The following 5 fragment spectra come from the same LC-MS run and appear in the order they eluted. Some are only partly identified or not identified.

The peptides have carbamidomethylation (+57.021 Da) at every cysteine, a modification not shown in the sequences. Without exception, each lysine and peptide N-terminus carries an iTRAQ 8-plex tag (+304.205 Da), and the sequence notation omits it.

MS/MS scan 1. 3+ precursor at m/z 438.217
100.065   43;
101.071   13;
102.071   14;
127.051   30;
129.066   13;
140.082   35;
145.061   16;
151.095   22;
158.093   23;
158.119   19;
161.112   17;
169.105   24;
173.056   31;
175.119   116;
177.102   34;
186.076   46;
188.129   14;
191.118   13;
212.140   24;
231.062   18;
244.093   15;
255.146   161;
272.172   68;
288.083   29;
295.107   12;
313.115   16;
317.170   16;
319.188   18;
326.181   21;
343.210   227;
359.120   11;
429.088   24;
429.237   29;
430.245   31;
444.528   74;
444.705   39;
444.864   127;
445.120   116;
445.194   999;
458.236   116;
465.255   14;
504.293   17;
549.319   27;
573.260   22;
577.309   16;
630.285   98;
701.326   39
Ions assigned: -
Possible peptides: unassigned

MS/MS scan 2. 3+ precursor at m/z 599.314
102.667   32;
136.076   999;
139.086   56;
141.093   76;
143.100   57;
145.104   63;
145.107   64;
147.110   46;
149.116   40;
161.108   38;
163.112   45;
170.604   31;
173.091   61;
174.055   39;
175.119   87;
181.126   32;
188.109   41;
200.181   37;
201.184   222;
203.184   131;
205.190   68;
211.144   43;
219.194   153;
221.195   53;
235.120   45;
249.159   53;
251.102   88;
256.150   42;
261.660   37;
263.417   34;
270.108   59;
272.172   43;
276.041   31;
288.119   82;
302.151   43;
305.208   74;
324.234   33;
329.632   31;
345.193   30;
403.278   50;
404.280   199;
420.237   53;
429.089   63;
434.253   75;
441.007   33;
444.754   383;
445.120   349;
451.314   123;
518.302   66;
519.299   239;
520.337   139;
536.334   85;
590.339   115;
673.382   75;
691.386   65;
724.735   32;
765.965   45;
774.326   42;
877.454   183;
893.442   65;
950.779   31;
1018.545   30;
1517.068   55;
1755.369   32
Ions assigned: -
Possible peptides: not identified

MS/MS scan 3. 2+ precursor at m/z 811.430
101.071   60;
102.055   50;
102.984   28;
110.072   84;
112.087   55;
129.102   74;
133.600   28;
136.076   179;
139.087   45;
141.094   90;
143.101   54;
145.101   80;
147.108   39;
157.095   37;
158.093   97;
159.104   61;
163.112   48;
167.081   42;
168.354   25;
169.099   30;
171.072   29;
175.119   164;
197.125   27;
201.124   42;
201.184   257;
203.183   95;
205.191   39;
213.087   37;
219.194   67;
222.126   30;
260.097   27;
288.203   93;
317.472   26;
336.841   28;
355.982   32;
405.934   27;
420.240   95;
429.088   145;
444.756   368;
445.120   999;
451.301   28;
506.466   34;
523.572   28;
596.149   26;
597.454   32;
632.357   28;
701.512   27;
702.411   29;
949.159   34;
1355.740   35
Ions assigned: -
Possible peptides: unassigned

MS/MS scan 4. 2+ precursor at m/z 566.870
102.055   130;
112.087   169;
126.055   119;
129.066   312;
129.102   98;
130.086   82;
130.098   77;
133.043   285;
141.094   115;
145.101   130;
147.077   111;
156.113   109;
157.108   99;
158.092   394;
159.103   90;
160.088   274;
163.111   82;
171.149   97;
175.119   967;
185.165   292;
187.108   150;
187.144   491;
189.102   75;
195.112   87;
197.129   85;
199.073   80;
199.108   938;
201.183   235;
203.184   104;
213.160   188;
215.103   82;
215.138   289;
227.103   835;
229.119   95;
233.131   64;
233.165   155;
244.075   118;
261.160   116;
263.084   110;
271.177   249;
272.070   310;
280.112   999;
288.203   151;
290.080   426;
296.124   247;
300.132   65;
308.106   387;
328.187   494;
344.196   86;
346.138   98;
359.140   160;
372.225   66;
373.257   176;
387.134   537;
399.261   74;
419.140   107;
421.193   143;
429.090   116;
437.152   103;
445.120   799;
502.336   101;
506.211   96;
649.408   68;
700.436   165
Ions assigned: -
Possible peptides: no peptide assigned

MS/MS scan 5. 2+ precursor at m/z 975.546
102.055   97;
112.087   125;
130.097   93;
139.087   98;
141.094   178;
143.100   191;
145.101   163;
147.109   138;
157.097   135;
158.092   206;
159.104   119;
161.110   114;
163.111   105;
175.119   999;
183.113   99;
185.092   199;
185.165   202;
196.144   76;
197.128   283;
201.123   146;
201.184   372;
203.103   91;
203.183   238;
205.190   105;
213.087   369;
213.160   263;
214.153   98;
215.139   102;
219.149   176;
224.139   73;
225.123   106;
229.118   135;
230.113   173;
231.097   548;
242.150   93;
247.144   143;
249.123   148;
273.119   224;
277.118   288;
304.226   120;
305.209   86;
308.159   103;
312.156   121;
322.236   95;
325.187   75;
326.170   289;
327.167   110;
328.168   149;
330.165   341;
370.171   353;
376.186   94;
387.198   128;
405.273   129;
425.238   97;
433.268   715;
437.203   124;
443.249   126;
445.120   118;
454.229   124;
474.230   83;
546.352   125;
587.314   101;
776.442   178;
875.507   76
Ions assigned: 175.12 (y1 +R); 387.20 (y3 +PD); 474.23 (y4 +S); 587.31 (y5 +L); 433.27 (b1 +Q); 546.35 (b2 +L); 776.44 (b4 +TE); 875.51 (b5 +V); 158.09 (y1-NH3); 273.12 (y2-NH3); 370.17 (y3-NH3); 405.27 (a1); 312.16 (internal TEV-H2O); 330.17 (internal TEV); 376.19 (internal VFE); 443.25 (internal LTEV); 102.06 (E immonium); 112.09 (R-NH3 immonium); 305.21 (intact tag)
Possible peptides:
  QLTEVLVFELSPDR - almost certain, 99%

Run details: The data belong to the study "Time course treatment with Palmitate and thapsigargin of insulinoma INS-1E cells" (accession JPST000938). Taxonomy: Rattus rattus. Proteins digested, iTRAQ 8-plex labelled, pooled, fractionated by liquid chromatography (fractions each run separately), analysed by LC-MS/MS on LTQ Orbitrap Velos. Recorded for this sample: material: INS-1E insulinoma cells; strain: INS-1E. The digestion used trypsin. Fragmentation was carried out by HCD, with LTQ Orbitrap Velos as the instrument.